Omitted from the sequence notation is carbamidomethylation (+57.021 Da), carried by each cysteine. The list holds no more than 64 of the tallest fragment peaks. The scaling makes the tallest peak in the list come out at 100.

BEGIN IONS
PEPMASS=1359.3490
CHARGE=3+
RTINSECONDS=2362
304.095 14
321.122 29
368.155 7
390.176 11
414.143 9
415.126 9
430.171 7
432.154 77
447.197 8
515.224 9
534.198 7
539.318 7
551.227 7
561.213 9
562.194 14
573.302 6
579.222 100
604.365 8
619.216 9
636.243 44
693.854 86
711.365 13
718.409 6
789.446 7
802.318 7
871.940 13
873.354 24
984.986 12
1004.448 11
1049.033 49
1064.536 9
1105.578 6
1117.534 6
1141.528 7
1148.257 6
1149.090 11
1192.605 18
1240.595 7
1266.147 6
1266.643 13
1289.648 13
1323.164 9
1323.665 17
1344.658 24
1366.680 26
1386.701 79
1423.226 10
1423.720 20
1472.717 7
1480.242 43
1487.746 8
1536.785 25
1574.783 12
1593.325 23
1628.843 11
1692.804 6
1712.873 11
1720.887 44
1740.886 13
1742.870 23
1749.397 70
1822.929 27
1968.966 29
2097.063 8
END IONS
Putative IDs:
* [Acetyl]-M[Oxidation]NQFGPSALINLSNFSSIKPEPASTPPQGSMANSTAVVK (99%)
Modified residues: acetylation on the N-terminus and oxidation on M1 | Calculated monoisotopic mass: 4075.0031 Da | Mass error: +5.4 ppm | Intensity explained: 91% | Bonds covered: 27 of 38 | Measured neutral mass: 4075.025 Da | Order not shown by the fragments: M1-N2, P6-S7, P20-E21, P22-A23, G29-M31, S34-K39
Annotated peaks: 604.37: y6; 718.41: y7; 789.45: y8; 1064.54: y11; 1192.61: y12; 1289.65: y13; 1386.70: y14; 693.85: y14²⁺; 1487.75: y15; 1574.78: y16; 1742.87: y18; 871.94: y18²⁺; 1968.97: y20; 984.99: y20²⁺; 2097.06: y21; 1049.03: y21²⁺; 1105.58: y22²⁺; 1149.09: y23²⁺; 1266.15: y25²⁺; 1323.16: y26²⁺; 1366.68: y27²⁺; 1423.23: y28²⁺; 1480.24: y29²⁺; 1536.79: y30²⁺; 1593.33: y31²⁺; 1628.84: y32²⁺; 1720.89: y34²⁺; 1749.40: y35²⁺; 1822.93: y36²⁺; 304.10: b2; 432.15: b3; 579.22: b4; 636.24: b5; 1004.45: b9; 1117.53: b10; 1344.66: b12; 1692.80: b15; 1740.89: y35-NH3²⁺; 368.16: b3-CH4SO; 414.14: b3-H2O; 415.13: b3-NH3; 515.22: b4-CH4SO; 561.21: b4-H2O; 562.19: b4-NH3; 619.22: b5-NH3; 802.32: b7-H2O; 873.35: b8-H2O; 551.23: a4; 390.18: internal NQF; 447.20: internal NQFG; 1266.64: y25²⁺ isotope; 1323.67: y26²⁺ isotope; 1423.72: y28²⁺ isotope

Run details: This sample is of Homo sapiens origin. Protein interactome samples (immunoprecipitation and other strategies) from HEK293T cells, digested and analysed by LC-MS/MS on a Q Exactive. The sample: strain: HEK293T; material: cells. enzyme=trypsin. Ion dissociation was performed by HCD.